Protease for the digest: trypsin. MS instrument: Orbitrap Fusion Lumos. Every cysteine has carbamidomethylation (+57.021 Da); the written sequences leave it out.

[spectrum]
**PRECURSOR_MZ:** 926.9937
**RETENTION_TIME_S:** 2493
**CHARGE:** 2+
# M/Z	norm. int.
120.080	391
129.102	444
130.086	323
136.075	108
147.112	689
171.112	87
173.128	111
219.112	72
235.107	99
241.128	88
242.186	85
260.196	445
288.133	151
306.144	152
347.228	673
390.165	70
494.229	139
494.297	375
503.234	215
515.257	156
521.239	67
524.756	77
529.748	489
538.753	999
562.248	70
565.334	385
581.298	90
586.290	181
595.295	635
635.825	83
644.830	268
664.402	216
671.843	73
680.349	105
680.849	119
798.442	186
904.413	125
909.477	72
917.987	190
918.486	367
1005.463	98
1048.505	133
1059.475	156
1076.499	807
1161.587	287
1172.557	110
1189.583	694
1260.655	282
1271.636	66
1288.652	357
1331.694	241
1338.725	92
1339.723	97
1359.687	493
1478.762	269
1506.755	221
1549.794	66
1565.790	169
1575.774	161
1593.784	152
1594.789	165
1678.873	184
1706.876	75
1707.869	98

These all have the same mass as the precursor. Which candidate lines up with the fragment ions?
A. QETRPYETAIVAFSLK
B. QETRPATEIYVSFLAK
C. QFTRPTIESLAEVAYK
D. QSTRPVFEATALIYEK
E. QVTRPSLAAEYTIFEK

Option A, QETRPYETAIVAFSLK.

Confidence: 0.99
Assignments: [(120.080, "imm(F)"), (129.102, "y1-H2O"), (130.086, "y1-NH3"), (136.075, "imm(Y)"), (147.112, "y1"), (171.112, "internal VA"), (219.112, "internal AF"), (235.107, "internal FS"), (242.186, "y2-H2O"), (260.196, "y2"), (288.133, "internal AFS-H2O"), (306.144, "internal AFS"), (347.228, "y3"), (390.165, "internal PYE"), (494.229, "b8-H2O^2"), (494.297, "y4"), (503.234, "b8^2"), (515.257, "b4"), (529.748, "b9-H2O^2"), (538.753, "b9^2"), (562.248, "internal PYETA"), (565.334, "y5"), (586.290, "b10-H2O^2"), (595.295, "b10^2"), (635.825, "b11-H2O^2"), (644.830, "b11^2"), (664.402, "y6"), (680.349, "b12^2"), (680.849, "b12^2 13C"), (798.442, "y14^2"), (904.413, "b7"), (917.987, "precursor-H2O^2"), (918.486, "precursor-NH3^2"), (1005.463, "b8"), (1048.505, "a9"), (1059.475, "b9-NH3"), (1076.499, "b9"), (1161.587, "a10"), (1172.557, "b10-NH3"), (1189.583, "b10"), (1260.655, "a11"), (1271.636, "b11-NH3"), (1288.652, "b11"), (1331.694, "a12"), (1338.725, "y12"), (1339.723, "y12 13C"), (1359.687, "b12"), (1478.762, "a13"), (1506.755, "b13"), (1565.790, "a14"), (1575.774, "b14-H2O"), (1593.784, "b14"), (1594.789, "b14 13C"), (1678.873, "a15"), (1706.876, "b15"), (1707.869, "b15 13C")]